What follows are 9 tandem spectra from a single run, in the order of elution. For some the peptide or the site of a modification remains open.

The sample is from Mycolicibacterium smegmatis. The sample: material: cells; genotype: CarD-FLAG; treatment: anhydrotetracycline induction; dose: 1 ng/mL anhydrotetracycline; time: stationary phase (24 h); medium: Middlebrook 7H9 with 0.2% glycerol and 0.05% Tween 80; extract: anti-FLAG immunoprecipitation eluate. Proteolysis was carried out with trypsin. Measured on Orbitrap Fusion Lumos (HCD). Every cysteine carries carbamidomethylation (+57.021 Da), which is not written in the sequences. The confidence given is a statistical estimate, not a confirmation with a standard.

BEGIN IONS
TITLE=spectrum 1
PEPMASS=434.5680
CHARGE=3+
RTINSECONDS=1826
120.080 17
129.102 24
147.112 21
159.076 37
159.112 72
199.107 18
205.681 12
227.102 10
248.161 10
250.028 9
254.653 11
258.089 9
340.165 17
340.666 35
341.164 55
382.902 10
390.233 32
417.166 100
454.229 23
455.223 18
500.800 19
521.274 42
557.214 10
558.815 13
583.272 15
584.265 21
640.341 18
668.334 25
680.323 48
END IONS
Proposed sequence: DADRPLLMGSVK - fairly high, 90%
Ion assignments: y1-18 (129.102) | y1 (147.112) | a2 (159.076) | y4 (390.233) | y9^2 (500.800) | y5 (521.274) | a6 (640.341) | b6 (668.334)

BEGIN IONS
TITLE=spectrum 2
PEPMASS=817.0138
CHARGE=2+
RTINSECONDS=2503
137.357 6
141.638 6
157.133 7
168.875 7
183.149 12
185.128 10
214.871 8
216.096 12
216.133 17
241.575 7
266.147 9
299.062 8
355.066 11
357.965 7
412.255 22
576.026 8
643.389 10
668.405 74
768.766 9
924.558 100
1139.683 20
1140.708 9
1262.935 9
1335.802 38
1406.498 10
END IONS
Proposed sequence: IAIPVSKPAIAVNLAR - fairly high, 90%
Ion assignments: a2 (157.133) | b2 (185.128) | internal SK (216.133) | internal PVSK (412.255) | y6 (643.389) | y13^2 (668.405) | y9 (924.558) | y11 (1139.683) | y13 (1335.802)

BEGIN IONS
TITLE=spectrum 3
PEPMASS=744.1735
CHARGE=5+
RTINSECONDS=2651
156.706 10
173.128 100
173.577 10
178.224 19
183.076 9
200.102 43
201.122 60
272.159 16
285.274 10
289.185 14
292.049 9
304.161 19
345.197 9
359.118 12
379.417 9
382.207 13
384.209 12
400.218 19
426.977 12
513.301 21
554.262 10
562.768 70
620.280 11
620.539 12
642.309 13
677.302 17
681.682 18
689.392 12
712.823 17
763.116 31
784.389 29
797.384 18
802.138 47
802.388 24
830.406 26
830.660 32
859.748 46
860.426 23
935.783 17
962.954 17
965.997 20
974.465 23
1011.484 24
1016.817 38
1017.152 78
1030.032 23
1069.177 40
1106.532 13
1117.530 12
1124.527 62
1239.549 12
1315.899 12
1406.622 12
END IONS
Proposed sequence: SLAQLGVGADDIAVISKHDTSTLANDPNETELHER - fairly high, 90%
Ion assignments: a2 (173.128) | internal AQ (200.102) | b2 (201.122) | b3 (272.159) | y2 (304.161) | internal GADD (359.118) | b4-18 (382.207) | b4 (400.218) | b5 (513.301) | y9^2 (562.768) | y10^2 (620.280) | y11^2 (677.302) | y12^2 (712.823) | y6 (784.389) | y23^3 (859.748) | y25^3 (935.783) | y28^3 (1016.817) | y28^3 iso1 (1017.152) | y31^3 (1106.532) | y9 (1124.527) | y10 (1239.549) | y12-18 (1406.622)

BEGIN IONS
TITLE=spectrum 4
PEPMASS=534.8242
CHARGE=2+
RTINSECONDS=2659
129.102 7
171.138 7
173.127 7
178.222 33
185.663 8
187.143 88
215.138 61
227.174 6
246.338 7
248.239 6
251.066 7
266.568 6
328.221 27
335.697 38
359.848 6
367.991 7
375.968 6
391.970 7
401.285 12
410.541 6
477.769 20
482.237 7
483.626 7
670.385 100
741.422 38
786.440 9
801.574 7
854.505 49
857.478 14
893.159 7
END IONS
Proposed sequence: TLLAPGDIIR - fairly high, 90%
Ion assignments: a2 (187.143) | b2 (215.138) | internal LL (227.174) | b3 (328.221) | y6^2 (335.697) | y3 (401.285) | y6 (670.385) | y7 (741.422) | y8 (854.505)

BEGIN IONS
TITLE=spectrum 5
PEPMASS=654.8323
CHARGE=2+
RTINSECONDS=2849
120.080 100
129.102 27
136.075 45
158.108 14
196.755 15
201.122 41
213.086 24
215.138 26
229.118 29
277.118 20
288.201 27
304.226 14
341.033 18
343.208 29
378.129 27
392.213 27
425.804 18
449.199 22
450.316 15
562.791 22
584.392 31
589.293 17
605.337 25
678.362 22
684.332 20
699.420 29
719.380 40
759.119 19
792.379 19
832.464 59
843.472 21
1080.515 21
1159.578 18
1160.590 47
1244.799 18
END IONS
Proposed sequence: FDDVLNYVPAR - high, 99%
Ion assignments: imm F (120.080) | imm Y (136.075) | y3 (343.208) | b3 (378.129) | y5 (605.337) | y6 (719.380) | y7 (832.464)

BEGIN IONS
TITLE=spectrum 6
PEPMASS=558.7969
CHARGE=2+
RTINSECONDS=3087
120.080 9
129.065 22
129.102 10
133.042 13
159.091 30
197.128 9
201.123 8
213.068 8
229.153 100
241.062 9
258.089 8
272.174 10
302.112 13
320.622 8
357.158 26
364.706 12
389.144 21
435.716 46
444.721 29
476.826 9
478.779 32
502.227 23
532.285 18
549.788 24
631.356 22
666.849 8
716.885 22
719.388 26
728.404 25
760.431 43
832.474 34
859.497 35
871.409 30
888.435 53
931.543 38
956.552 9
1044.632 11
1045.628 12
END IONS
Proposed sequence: CPVFRLDPL - high, 99%
Ion assignments: imm F (120.080) | a1 (133.042) | internal PV (197.128) | y2 (229.153) | b2 (258.089) | b3 (357.158) | b7-18^2 (435.716) | b7^2 (444.721) | y8^2 (478.779) | internal FRLD (532.285) | precursor-18^2 (549.788) | internal PVFRLD (728.404) | y6 (760.431) | y7 (859.497) | b7-17 (871.409) | b7 (888.435) | y8 (956.552)

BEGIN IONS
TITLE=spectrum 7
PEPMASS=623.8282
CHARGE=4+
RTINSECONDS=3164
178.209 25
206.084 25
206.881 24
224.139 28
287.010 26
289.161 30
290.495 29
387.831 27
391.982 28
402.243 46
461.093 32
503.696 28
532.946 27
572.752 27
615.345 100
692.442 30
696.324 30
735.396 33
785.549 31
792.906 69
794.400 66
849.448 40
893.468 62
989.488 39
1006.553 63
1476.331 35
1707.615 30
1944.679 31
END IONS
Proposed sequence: ASHTAEVVLDNVRLPEDMILGGR - fairly high, 90%
Ion assignments: y3 (289.161) | y4 (402.243) | b7 (696.324) | y13^2 (735.396) | y14^2 (792.906) | y15^2 (849.448) | b18^2 (989.488)

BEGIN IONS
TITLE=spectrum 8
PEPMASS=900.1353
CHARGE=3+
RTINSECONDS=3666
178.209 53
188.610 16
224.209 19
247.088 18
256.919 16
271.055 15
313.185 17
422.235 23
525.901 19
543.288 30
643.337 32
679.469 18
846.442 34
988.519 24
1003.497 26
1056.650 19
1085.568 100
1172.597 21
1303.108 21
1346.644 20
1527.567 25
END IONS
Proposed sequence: VSTAVGQPDIGPVAAYSPAAGDVTWLR - low, 60%
Ion assignments: y10^2 (543.288) | b7 (643.337) | y7 (846.442) | y9 (988.519) | y10 (1085.568) | y11 (1172.597)

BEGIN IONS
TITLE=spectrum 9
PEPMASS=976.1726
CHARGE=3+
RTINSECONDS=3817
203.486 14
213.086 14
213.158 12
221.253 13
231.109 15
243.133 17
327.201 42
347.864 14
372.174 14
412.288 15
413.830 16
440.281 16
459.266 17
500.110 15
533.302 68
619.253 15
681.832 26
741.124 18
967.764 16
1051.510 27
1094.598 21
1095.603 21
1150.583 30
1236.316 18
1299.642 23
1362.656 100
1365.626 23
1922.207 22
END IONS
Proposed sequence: IPKAEVEDLVLEEVPDVSYNDIGGLGR - low, 60%
Ion assignments: internal LEE (372.174) | y5 (459.266) | y13^2 (681.832) | y10 (1051.510) | b10 (1094.598) | b10 iso1 (1095.603) | y11 (1150.583) | y13 (1362.656)